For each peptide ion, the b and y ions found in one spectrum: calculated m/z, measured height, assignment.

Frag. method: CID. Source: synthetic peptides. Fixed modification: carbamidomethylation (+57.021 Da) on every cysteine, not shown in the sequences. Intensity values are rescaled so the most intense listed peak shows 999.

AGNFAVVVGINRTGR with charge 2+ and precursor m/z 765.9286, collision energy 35
peak 232.140 / 78 <y2>
peak 243.109 / 210 <b3>
peak 333.188 / 496 <y3>
peak 387.222 / 129 <y7^2+>
peak 390.177 / 307 <b4>
peak 436.757 / 191 <y8^2+>
peak 461.214 / 443 <b5>
peak 486.291 / 418 <y9^2+>
peak 489.289 / 240 <y4>
peak 535.825 / 422 <y10^2+>
peak 560.283 / 515 <b6>
peak 571.344 / 758 <y11^2+>
peak 603.332 / 233 <y5>
peak 644.878 / 745 <y12^2+>
peak 650.362 / 47 <b13^2+>
peak 659.351 / 372 <b7>
peak 701.899 / 356 <y13^2+>
peak 716.416 / 806 <y6>
peak 730.410 / 283 <y14^2+>
peak 758.420 / 25 <b8>
peak 773.438 / 520 <y7>
peak 815.441 / 707 <b9>
peak 872.506 / 999 <y8>
peak 928.525 / 109 <b10>
peak 971.574 / 979 <y9>
peak 1042.568 / 35 <b11>
peak 1070.643 / 422 <y10>
peak 1141.680 / 253 <y11>
peak 1198.669 / 347 <b12>
peak 1288.748 / 26 <y12>
peak 1299.717 / 176 <b13>
peak 1356.738 / 539 <b14>
peak 1402.791 / 5 <y13>
peak 1459.813 / 2 <y14>

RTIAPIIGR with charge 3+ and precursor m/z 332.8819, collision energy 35
peak 173.116 / 119 <y3^2+>
peak 175.119 / 73 <y1>
peak 186.124 / 16 <b3^2+>
peak 221.642 / 86 <b4^2+>
peak 229.658 / 11 <y4^2+>
peak 232.140 / 299 <y2>
peak 258.156 / 10 <b2>
peak 270.169 / 571 <b5^2+>
peak 278.184 / 972 <y5^2+>
peak 313.703 / 76 <y6^2+>
peak 326.711 / 460 <b6^2+>
peak 345.224 / 912 <y3>
peak 370.245 / 17 <y7^2+>
peak 371.240 / 167 <b3>
peak 383.253 / 308 <b7^2+>
peak 411.763 / 44 <b8^2+>
peak 442.277 / 999 <b4>
peak 458.309 / 175 <y4>
peak 539.330 / 115 <b5>
peak 555.361 / 204 <y5>
peak 626.398 / 1 <y6>
peak 652.414 / 180 <b6>

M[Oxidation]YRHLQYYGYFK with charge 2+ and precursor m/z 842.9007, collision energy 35
peak 294.181 / 257 <y2>
peak 311.106 / 27 <b2>
peak 423.208 / 158 <b6^2+>
peak 457.245 / 126 <y3>
peak 467.207 / 124 <b3>
peak 504.740 / 181 <b7^2+>
peak 514.266 / 433 <y4>
peak 541.271 / 17 <y8^2+>
peak 586.271 / 204 <b8^2+>
peak 604.266 / 90 <b4>
peak 614.782 / 999 <b9^2+>
peak 677.329 / 369 <y5>
peak 687.851 / 126 <y10^2+>
peak 696.314 / 827 <b10^2+>
peak 717.350 / 369 <b5>
peak 769.848 / 645 <b11^2+>
peak 845.409 / 38 <b6>
peak 968.451 / 162 <y7>
peak 1008.472 / 348 <b7>
peak 1081.535 / 113 <y8>
peak 1171.535 / 429 <b8>
peak 1218.594 / 216 <y9>
peak 1228.557 / 215 <b9>
peak 1374.695 / 30 <y10>
peak 1391.620 / 443 <b10>
peak 1537.759 / 9 <y11>
peak 1538.688 / 122 <b11>

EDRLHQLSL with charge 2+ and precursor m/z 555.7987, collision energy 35
peak 219.134 / 103 <y2>
peak 245.077 / 3 <b2>
peak 326.164 / 25 <b5^2+>
peak 332.218 / 55 <y3>
peak 390.193 / 615 <b6^2+>
peak 401.178 / 40 <b3>
peak 433.764 / 143 <y7^2+>
peak 446.735 / 999 <b7^2+>
peak 460.277 / 118 <y4>
peak 490.251 / 899 <b8^2+>
peak 491.277 / 105 <y8^2+>
peak 514.262 / 79 <b4>
peak 597.336 / 81 <y5>
peak 651.321 / 363 <b5>
peak 710.420 / 17 <y6>
peak 779.379 / 221 <b6>
peak 866.521 / 8 <y7>
peak 892.464 / 120 <b7>
peak 979.496 / 4 <b8>
peak 981.548 / 1 <y8>

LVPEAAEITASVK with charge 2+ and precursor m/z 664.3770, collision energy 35
peak 213.160 / 7 <b2>
peak 246.181 / 1 <y2>
peak 310.213 / 1 <b3>
peak 333.213 / 5 <y3>
peak 404.250 / 10 <y4>
peak 439.255 / 1 <b4>
peak 445.253 / 1 <y9^2+>
peak 505.298 / 8 <y5>
peak 509.774 / 1 <y10^2+>
peak 510.292 / 4 <b5>
peak 558.301 / 999 <y11^2+>
peak 581.329 / 6 <b6>
peak 607.835 / 1 <y12^2+>
peak 618.382 / 6 <y6>
peak 710.372 / 4 <b7>
peak 747.425 / 8 <y7>
peak 818.462 / 11 <y8>
peak 823.456 / 5 <b8>
peak 889.499 / 11 <y9>
peak 924.504 / 8 <b9>
peak 995.541 / 4 <b10>
peak 1018.542 / 2 <y10>
peak 1082.573 / 1 <b11>
peak 1115.594 / 52 <y11>
peak 1181.641 / 1 <b12>
peak 1214.663 / 1 <y12>

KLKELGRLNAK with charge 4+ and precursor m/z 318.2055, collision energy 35
peak 109.579 / 1 <y2^2+>
peak 121.597 / 1 <b2^2+>
peak 124.099 / 1 <b3^3+>
peak 147.113 / 18 <y1>
peak 166.600 / 1 <y3^2+>
peak 167.113 / 1 <b4^3+>
peak 185.644 / 1 <b3^2+>
peak 201.131 / 4 <y5^3+>
peak 220.138 / 20 <y6^3+>
peak 223.815 / 10 <b6^3+>
peak 242.186 / 75 <b2>
peak 250.166 / 10 <b4^2+>
peak 275.848 / 10 <b7^3+>
peak 301.193 / 23 <y5^2+>
peak 306.708 / 13 <b5^2+>
peak 329.703 / 431 <y6^2+>
peak 332.193 / 16 <y3>
peak 335.218 / 2 <b6^2+>
peak 343.545 / 61 <y9^3+>
peak 351.557 / 2 <b9^3+>
peak 370.281 / 58 <b3>
peak 381.240 / 999 <y10^3+>
peak 386.245 / 313 <y7^2+>
peak 413.269 / 27 <b7^2+>
peak 445.277 / 11 <y4>
peak 450.767 / 220 <y8^2+>
peak 499.324 / 7 <b4>
peak 514.814 / 47 <y9^2+>
peak 526.832 / 7 <b9^2+>
peak 562.351 / 7 <b10^2+>
peak 571.356 / 1 <y10^2+>
peak 601.378 / 1 <y5>
peak 658.399 / 1 <y6>
peak 669.429 / 1 <b6>
peak 771.484 / 1 <y7>
peak 900.526 / 1 <y8>

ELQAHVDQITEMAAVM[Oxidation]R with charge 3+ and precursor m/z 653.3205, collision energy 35
peak 211.115 / 9 <y3^2+>
peak 243.134 / 38 <b2>
peak 282.152 / 16 <y5^2+>
peak 322.154 / 155 <y2>
peak 347.672 / 31 <y6^2+>
peak 371.193 / 23 <b3>
peak 397.196 / 16 <b7^2+>
peak 412.194 / 45 <y7^2+>
peak 421.223 / 486 <y3>
peak 442.230 / 16 <b4>
peak 461.225 / 67 <b8^2+>
peak 462.717 / 127 <y8^2+>
peak 492.260 / 767 <y4>
peak 517.767 / 154 <b9^2+>
peak 519.260 / 102 <y9^2+>
peak 563.297 / 582 <y5>
peak 568.291 / 294 <b10^2+>
peak 579.289 / 37 <b5>
peak 583.289 / 28 <y10^2+>
peak 632.812 / 688 <b11^2+>
peak 690.336 / 57 <y12^2+>
peak 694.337 / 441 <y6>
peak 698.332 / 529 <b12^2+>
peak 733.851 / 999 <b13^2+>
peak 758.866 / 20 <y13^2+>
peak 769.369 / 718 <b14^2+>
peak 793.384 / 24 <b7>
peak 794.385 / 52 <y14^2+>
peak 818.904 / 315 <b15^2+>
peak 823.380 / 225 <y7>
peak 858.414 / 84 <y15^2+>
peak 892.421 / 210 <b16^2+>
peak 914.956 / 15 <y16^2+>
peak 921.442 / 75 <b8>
peak 924.428 / 150 <y8>
peak 1034.526 / 109 <b9>
peak 1037.512 / 13 <y9>
peak 1135.574 / 42 <b10>
peak 1264.617 / 30 <b11>
peak 1395.657 / 2 <b12>
peak 1466.694 / 5 <b13>

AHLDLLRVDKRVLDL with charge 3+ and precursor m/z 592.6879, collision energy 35
peak 209.103 / 109 <b2>
peak 219.111 / 1 <b4^2+>
peak 247.129 / 4 <y2>
peak 308.195 / 1 <y5^2+>
peak 322.187 / 47 <b3>
peak 332.195 / 2 <b6^2+>
peak 360.213 / 1 <y3>
peak 372.242 / 31 <y6^2+>
peak 410.245 / 11 <b7^2+>
peak 437.214 / 27 <b4>
peak 459.281 / 3 <y4>
peak 479.290 / 25 <y8^2+>
peak 517.293 / 86 <b9^2+>
peak 550.298 / 14 <b5>
peak 557.341 / 25 <y9^2+>
peak 581.341 / 329 <b10^2+>
peak 613.883 / 24 <y10^2+>
peak 615.382 / 13 <y5>
peak 659.391 / 9 <b11^2+>
peak 663.382 / 8 <b6>
peak 670.425 / 143 <y11^2+>
peak 708.925 / 7 <b12^2+>
peak 727.938 / 188 <y12^2+>
peak 743.477 / 152 <y6>
peak 765.467 / 25 <b13^2+>
peak 784.480 / 999 <y13^2+>
peak 819.484 / 1 <b7>
peak 822.981 / 22 <b14^2+>
peak 853.010 / 5 <y14^2+>
peak 858.504 / 17 <y7>
peak 918.552 / 1 <b8>
peak 957.573 / 18 <y8>
peak 1033.579 / 11 <b9>
peak 1161.674 / 1 <b10>

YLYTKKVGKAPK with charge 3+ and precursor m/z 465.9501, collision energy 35
peak 147.113 / 11 <y1>
peak 158.105 / 1 <y3^2+>
peak 222.152 / 1 <y4^2+>
peak 244.166 / 14 <y2>
peak 277.155 / 113 <b2>
peak 300.197 / 18 <y6^2+>
peak 315.203 / 13 <y3>
peak 335.184 / 1 <b5^2+>
peak 364.245 / 19 <y7^2+>
peak 399.231 / 25 <b6^2+>
peak 428.292 / 17 <y8^2+>
peak 440.218 / 32 <b3>
peak 448.766 / 70 <b7^2+>
peak 477.276 / 6 <b8^2+>
peak 478.816 / 54 <y9^2+>
peak 500.319 / 39 <y5>
peak 541.266 / 22 <b4>
peak 541.324 / 22 <b9^2+>
peak 560.348 / 999 <y10^2+>
peak 576.842 / 27 <b10^2+>
peak 599.388 / 521 <y6>
peak 616.890 / 113 <y11^2+>
peak 625.369 / 74 <b11^2+>
peak 669.361 / 9 <b5>
peak 727.482 / 10 <y7>
peak 797.456 / 17 <b6>
peak 855.577 / 1 <y8>
peak 896.524 / 1 <b7>
peak 956.625 / 1 <y9>
peak 1081.641 / 1 <b9>
peak 1119.688 / 1 <y10>
peak 1152.678 / 1 <b10>

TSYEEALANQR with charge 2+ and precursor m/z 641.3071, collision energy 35
peak 189.087 / 8 <b2>
peak 301.174 / 1 <y5^2+>
peak 303.178 / 125 <y2>
peak 352.150 / 21 <b3>
peak 401.214 / 9 <y7^2+>
peak 417.220 / 868 <y3>
peak 481.193 / 89 <b4>
peak 488.258 / 999 <y4>
peak 547.267 / 448 <y9^2+>
peak 590.783 / 23 <y10^2+>
peak 601.342 / 484 <y5>
peak 610.235 / 206 <b5>
peak 672.379 / 370 <y6>
peak 681.273 / 156 <b6>
peak 794.357 / 361 <b7>
peak 801.421 / 274 <y7>
peak 865.394 / 358 <b8>
peak 930.464 / 178 <y8>
peak 979.437 / 55 <b9>
peak 1093.527 / 75 <y9>
peak 1107.495 / 40 <b10>
peak 1180.559 / 1 <y10>

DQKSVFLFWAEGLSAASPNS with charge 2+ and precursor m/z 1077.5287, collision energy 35
peak 317.146 / 183 <y3>
peak 372.188 / 36 <b3>
peak 404.178 / 237 <y4>
peak 459.220 / 29 <b4>
peak 475.215 / 48 <y5>
peak 546.252 / 93 <y6>
peak 558.288 / 133 <b5>
peak 633.284 / 256 <y7>
peak 676.338 / 28 <b11^2+>
peak 705.357 / 192 <b6>
peak 746.368 / 62 <y8>
peak 761.390 / 45 <b13^2+>
peak 803.389 / 259 <y9>
peak 818.441 / 470 <b7>
peak 840.425 / 63 <b15^2+>
peak 919.460 / 123 <b17^2+>
peak 932.432 / 310 <y10>
peak 965.509 / 993 <b8>
peak 1003.469 / 820 <y11>
peak 1020.015 / 194 <y19^2+>
peak 1025.007 / 314 <b19^2+>
peak 1151.588 / 690 <b9>
peak 1189.548 / 999 <y12>
peak 1222.625 / 334 <b10>
peak 1336.617 / 487 <y13>
peak 1351.668 / 398 <b11>
peak 1408.690 / 75 <b12>
peak 1449.701 / 135 <y14>
peak 1521.774 / 431 <b13>
peak 1596.769 / 122 <y15>
peak 1608.806 / 157 <b14>
peak 1679.843 / 161 <b15>
peak 1695.838 / 15 <y16>
peak 1750.880 / 409 <b16>
peak 1782.870 / 21 <y17>
peak 1837.912 / 534 <b17>
peak 1910.965 / 6 <y18>
peak 1934.965 / 1 <b18>

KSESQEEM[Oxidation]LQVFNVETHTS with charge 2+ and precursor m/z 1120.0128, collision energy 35
peak 344.156 / 47 <y3>
peak 345.177 / 30 <b3>
peak 432.209 / 21 <b4>
peak 445.204 / 131 <y4>
peak 517.251 / 43 <y9^2+>
peak 560.267 / 45 <b5>
peak 574.247 / 261 <y5>
peak 581.280 / 26 <y10^2+>
peak 653.303 / 46 <b11^2+>
peak 673.315 / 161 <y6>
peak 689.310 / 137 <b6>
peak 711.340 / 28 <y12^2+>
peak 787.358 / 373 <y7>
peak 818.353 / 207 <b7>
peak 833.393 / 48 <b14^2+>
peak 840.383 / 47 <y14^2+>
peak 897.914 / 46 <b15^2+>
peak 904.412 / 31 <y15^2+>
peak 934.427 / 905 <y8>
peak 948.438 / 46 <b16^2+>
peak 965.388 / 151 <b8>
peak 1012.449 / 116 <y17^2+>
peak 1016.968 / 341 <b17^2+>
peak 1033.495 / 586 <y9>
peak 1055.965 / 392 <y18^2+>
peak 1067.491 / 999 <b18^2+>
peak 1161.553 / 304 <y10>
peak 1206.531 / 385 <b10>
peak 1274.638 / 207 <y11>
peak 1305.599 / 693 <b11>
peak 1421.673 / 184 <y12>
peak 1452.667 / 426 <b12>
peak 1550.716 / 226 <y13>
peak 1566.710 / 164 <b13>
peak 1665.779 / 439 <b14>
peak 1679.758 / 104 <y14>
peak 1794.821 / 306 <b15>
peak 1807.817 / 21 <y15>
peak 1894.849 / 53 <y16>
peak 1895.869 / 207 <b16>

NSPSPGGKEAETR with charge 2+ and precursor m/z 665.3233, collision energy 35
peak 202.082 / 7 <b2>
peak 276.167 / 166 <y2>
peak 299.135 / 7 <b3>
peak 363.182 / 5 <b8^2+>
peak 386.167 / 14 <b4>
peak 424.217 / 5 <y8^2+>
peak 427.704 / 5 <b9^2+>
peak 463.222 / 5 <b10^2+>
peak 472.743 / 245 <y9^2+>
peak 476.246 / 66 <y4>
peak 483.220 / 5 <b5>
peak 516.259 / 25 <y10^2+>
peak 527.744 / 16 <b11^2+>
peak 564.786 / 999 <y11^2+>
peak 597.263 / 15 <b7>
peak 605.289 / 88 <y5>
peak 608.302 / 157 <y12^2+>
peak 790.405 / 37 <y7>
peak 847.427 / 45 <y8>
peak 854.400 / 25 <b9>
peak 944.480 / 251 <y9>
peak 1031.512 / 18 <y10>
peak 1054.480 / 106 <b11>
peak 1128.564 / 99 <y11>